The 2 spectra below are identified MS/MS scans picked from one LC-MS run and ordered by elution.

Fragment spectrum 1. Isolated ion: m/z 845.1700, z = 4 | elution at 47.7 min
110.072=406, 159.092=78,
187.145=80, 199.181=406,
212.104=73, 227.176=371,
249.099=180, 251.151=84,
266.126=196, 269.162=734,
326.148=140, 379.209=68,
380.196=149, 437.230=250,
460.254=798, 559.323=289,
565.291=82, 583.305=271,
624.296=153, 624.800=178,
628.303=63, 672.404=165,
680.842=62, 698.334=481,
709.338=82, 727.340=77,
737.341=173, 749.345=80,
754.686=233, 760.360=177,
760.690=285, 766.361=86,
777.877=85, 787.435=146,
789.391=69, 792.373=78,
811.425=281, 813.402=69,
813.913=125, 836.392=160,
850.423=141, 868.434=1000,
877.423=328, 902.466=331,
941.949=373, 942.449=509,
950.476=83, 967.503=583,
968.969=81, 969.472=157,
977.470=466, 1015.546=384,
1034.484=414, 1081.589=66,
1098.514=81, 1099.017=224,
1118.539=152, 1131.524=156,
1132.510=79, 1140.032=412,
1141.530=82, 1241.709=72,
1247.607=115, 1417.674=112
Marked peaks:
y2+	269.162
y4+	583.305
y5+	698.334
y6+	811.425
y7+	868.434
y8+	967.503
b3+	437.230
b4+	565.291
b6+	789.391
b9+	1118.539
b10++	624.296
b11++	680.842
b12+	1417.674
b12++	709.338
b13++	777.877
b14++	813.402
b15++	877.423
b16++	941.949
b16+++	628.303
b17++	977.470
b18++	1034.484
b19++	1098.514
b20+++	766.361
y2-H2O+	251.151
y3-H2O+	379.209
y3-NH3+	380.196
y7-H2O+	850.423
y8-NH3+	950.476
b17-NH3++	968.969
b20-H2O++	1140.032
HQ internal	266.126
immonium H	110.072
immonium W	159.092
b10++ M+1	624.800
b16++ M+1	942.449
b17-NH3++ M+1	969.472
b19++ M+1	1099.017
Interpretation: LWHQHSVTEEIGHAQEANQTLVGIDWQHL at M+1
Confidence: 85%
Other candidates: something else (confidence 15%)
Matched intensity: 63%
Backbone bonds with an ion: 21 of 28
Protein: E3 ubiquitin-protein ligase UBR2 (UBR2, Q8IWV8)
Order not fixed by the main ion series: L1-H3, H5-S6, V7-E9, W26-Q27, H28-L29

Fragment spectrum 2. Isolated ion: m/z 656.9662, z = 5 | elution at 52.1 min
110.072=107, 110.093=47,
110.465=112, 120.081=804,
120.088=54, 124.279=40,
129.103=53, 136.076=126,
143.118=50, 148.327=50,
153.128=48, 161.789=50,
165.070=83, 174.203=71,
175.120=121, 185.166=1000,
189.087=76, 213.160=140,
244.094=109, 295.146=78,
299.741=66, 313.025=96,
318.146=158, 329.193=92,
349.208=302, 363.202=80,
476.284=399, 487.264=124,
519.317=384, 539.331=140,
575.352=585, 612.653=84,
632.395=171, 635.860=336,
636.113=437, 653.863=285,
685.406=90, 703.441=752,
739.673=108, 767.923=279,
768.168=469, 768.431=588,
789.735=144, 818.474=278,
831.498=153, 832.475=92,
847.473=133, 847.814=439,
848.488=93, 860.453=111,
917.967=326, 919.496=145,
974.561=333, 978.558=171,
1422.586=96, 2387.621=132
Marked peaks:
y1+	175.120
y3+	363.202
y4+	476.284
y5+	575.352
y6+	703.441
y7+	818.474
y9+	974.561
y23+++	847.473
b2+	213.160
a2+	185.166
immonium H	110.072
immonium F	120.081
Interpretation: VLDGIQDPRNFGAVLRSAHFLGVDKVITSR
Confidence: 90%
Matched intensity: 40%
Backbone bonds with an ion: 9 of 29
Protein: rRNA methyltransferase 1, mitochondrial (MRM1, Q6IN84)
Order not fixed by the main ion series: V1-L2, D3-D7, P8-L21, G22-V23, T28-S29

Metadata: The biological material was derived from Homo sapiens. Fragmentation was carried out by HCD.